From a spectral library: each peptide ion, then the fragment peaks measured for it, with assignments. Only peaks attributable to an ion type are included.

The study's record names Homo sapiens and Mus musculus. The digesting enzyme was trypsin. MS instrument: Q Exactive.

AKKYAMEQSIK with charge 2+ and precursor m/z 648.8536
{1097.560, 195} <y(9)>,{969.473, 343} <y(8)>,{806.410, 181} <y(7)>,{735.366, 71} <y(6)>,
{613.331, 35} <y(10)++>,{604.334, 27} <y(5)>,{567.294, 31} <b(10)-NH3++>,{549.286, 189} <y(9)++>,
{491.298, 67} <b(4)>,{475.288, 41} <y(4)>,{347.226, 44} <y(3)>,{200.139, 164} <b(2)>,
{183.113, 39} <b(2)-NH3>,{147.113, 100} <y(1)>,{136.076, 30} <immonium Y>,{130.086, 51} <y(1)-NH3>,
{129.102, 999} <y(1)-H2O>,{102.055, 27} <immonium E>,{101.071, 26} <immonium Q>
Probability: 0.99

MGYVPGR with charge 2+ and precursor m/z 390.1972
{648.345, 335} <y(6)>,{591.324, 124} <y(5)>,{428.261, 224} <y(4)>,{352.131, 167} <b(3)>,
{329.192, 628} <y(3)>,{312.166, 142} <y(3)-NH3>,{189.069, 174} <b(2)>,{175.119, 209} <y(1)>,
{161.074, 63} <a(2)>,{136.075, 999} <immonium Y>,{112.087, 39} <immonium R-NH3>,{104.053, 856} <immonium M>,
{72.081, 487} <immonium V>,{70.066, 205} <immonium P>
Probability: 0.99

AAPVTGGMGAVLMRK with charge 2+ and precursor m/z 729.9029
{1219.650, 104} <y(12)>,{1120.591, 566} <y(11)>,{1019.544, 318} <y(10)>,{658.860, 999} <y(13)++>,
{650.351, 100} <y(13)-NH3++>,{649.854, 96} <y(13)-H2O++>,{560.799, 185} <y(11)++>,{298.175, 150} <internal PVT>,
{240.133, 211} <b(3)>,{147.112, 156} <y(1)>,{143.081, 76} <b(2)>,{130.086, 100} <y(1)-NH3>,
{129.102, 533} <y(1)-H2O>,{115.086, 82} <a(2)>
Probability: 0.99

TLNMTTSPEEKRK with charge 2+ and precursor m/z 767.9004
{1320.640, 546} <y(11)>,{1206.608, 300} <y(10)>,{1075.578, 999} <y(9)>,{974.512, 727} <y(8)>,
{873.466, 448} <y(7)>,{786.443, 655} <y(6)>,{759.374, 603} <p-NH3++>,{660.829, 989} <y(11)++>,
{652.330, 194} <y(11)-NH3++>,{644.304, 228} <b(6)-H2O>,{431.302, 274} <y(3)>,{329.180, 583} <b(3)>,
{246.090, 251} <internal NM>,{215.139, 367} <b(2)>,{187.143, 829} <a(2)>,{129.102, 414} <y(1)-H2O>
Probability: 0.99

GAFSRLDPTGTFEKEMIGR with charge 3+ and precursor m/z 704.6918
{1379.635, 160} <b(13)>,{1167.563, 138} <y(10)>,{1103.529, 186} <b(11)>,{1009.502, 214} <y(8)>,
{945.471, 142} <b(9)>,{862.441, 365} <y(7)>,{747.376, 999} <b(7)>,{733.399, 432} <y(6)>,
{698.686, 354} <p-H2O+++>,{683.344, 534} <y(12)++>,{605.305, 547} <y(5)>,{555.779, 161} <y(9)++>,
{552.269, 130} <b(11)++>,{505.254, 183} <y(8)++>,{476.263, 281} <y(4)>,{367.201, 164} <y(6)++>,
{232.138, 141} <y(2)>,{175.118, 217} <y(1)>
Probability: 0.99